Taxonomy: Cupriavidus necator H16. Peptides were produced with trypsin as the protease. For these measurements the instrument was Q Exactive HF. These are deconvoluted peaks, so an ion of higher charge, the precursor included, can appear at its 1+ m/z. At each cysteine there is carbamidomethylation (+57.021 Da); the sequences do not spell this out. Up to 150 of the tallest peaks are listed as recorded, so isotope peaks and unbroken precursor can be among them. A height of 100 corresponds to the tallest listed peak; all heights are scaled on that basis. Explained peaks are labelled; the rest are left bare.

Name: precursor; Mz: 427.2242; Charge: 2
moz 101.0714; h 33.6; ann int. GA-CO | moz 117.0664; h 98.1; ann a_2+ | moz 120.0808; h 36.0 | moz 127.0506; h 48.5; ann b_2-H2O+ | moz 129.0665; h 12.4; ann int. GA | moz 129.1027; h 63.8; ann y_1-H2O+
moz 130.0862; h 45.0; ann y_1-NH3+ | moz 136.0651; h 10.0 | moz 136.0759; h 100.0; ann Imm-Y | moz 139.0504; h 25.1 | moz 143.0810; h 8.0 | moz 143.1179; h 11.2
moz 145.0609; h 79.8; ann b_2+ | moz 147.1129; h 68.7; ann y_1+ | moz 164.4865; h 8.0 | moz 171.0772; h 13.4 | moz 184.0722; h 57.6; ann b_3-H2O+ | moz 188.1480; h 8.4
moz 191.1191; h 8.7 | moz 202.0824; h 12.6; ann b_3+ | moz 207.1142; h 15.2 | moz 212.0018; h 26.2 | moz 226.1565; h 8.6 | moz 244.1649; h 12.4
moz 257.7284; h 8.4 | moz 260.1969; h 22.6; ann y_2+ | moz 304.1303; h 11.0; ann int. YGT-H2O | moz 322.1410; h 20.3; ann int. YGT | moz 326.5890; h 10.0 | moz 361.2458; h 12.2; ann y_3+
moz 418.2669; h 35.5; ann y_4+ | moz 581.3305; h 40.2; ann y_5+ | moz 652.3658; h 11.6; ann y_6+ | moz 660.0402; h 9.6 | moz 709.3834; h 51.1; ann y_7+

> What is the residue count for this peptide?
9 residues.

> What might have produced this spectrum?
GSGAYGTLK (secure)